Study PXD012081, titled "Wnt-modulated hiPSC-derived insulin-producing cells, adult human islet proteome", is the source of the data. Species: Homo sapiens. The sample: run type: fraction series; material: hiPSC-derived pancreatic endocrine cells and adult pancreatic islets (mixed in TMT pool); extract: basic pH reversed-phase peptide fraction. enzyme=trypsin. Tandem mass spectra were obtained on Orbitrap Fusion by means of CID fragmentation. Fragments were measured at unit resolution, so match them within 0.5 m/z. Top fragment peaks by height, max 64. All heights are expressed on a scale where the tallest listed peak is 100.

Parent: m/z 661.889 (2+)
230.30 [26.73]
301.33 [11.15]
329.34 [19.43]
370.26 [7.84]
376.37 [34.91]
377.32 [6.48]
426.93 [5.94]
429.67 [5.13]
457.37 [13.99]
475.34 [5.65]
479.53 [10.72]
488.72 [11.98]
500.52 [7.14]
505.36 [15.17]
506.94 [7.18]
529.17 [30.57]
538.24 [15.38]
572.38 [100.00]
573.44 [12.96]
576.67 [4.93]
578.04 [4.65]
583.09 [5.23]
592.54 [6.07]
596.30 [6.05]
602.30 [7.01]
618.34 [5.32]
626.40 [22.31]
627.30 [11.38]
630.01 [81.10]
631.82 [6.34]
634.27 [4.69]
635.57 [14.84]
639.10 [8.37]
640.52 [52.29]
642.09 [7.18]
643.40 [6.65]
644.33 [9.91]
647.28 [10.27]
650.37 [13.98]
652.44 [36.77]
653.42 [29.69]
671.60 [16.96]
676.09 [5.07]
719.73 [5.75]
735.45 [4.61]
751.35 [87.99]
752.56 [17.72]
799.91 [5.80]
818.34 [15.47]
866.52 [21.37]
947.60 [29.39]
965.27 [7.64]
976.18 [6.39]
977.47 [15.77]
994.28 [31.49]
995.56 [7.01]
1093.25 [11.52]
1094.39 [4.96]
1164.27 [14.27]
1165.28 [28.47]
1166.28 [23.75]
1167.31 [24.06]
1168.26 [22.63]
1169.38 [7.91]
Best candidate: [TMT6plex]-VQDVFEK[TMT6plex] (0.99)
Modifications: a TMT 6/10/11-plex tag on the N-terminus and a TMT 6/10/11-plex tag on K7 | Explained intensity: 37% | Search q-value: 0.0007 | Taxon: Homo sapiens | Order not fixed by the main ion series: none
Fragment assignments: 301.33 a1, 329.34 b1, 376.37 y1, 377.32 y1 iso1, 457.37 b2, 505.36 y2, 572.38 b3, 573.44 b3 iso1, 643.40 a4, 652.44 y3, 751.35 y4, 866.52 y5, 947.60 b6, 977.47 y6-NH3